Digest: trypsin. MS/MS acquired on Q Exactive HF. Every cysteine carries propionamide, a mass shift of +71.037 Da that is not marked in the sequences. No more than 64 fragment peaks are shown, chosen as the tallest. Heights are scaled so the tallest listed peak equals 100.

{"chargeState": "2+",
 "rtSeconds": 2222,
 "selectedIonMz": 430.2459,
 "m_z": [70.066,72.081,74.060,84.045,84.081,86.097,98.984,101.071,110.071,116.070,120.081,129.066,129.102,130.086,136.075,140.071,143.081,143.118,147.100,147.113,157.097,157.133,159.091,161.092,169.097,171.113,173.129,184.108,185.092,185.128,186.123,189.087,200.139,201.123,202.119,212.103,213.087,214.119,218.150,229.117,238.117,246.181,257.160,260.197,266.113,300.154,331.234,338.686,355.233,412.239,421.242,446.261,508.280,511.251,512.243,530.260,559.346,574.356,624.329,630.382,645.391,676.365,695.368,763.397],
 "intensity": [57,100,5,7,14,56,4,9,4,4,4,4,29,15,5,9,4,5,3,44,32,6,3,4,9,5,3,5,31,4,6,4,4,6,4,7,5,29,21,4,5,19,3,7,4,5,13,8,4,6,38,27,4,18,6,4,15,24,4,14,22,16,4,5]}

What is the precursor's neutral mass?
In daltons, 858.477, from (m/z − 1.00728) × 2.

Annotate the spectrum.
147.11 y1 +K
218.15 y2 +A
331.23 y3 +I
446.26 y4 +D
559.35 y5 +L
630.38 y6 +A
129.10 y1-H2O
130.09 y1-NH3
200.14 y2-H2O
201.12 y2-NH3
212.10 b2-H2O
213.09 b2-NH3
511.25 b5-H2O
624.33 b6-H2O
695.37 b7-H2O
101.07 a1
202.12 a2
421.24 precursor-H2O²⁺
300.15 int ALD
74.06 immonium T
84.05 immonium Q-NH3
84.08 immonium K-NH3
86.10 immonium L/I

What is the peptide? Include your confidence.
QTALDIAK, 99%

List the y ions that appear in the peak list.
y1, y2, y3, y4, y5 and y6.

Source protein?
NAD-capped RNA hydrolase NUDT12 (NUDT12, Q29RH3), residues 62 to 69.

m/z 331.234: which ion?
Ion y3 is the peak at m/z 331.234: the last 3 residues (IAK), charge 1+.

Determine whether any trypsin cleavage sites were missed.
No missed cleavages.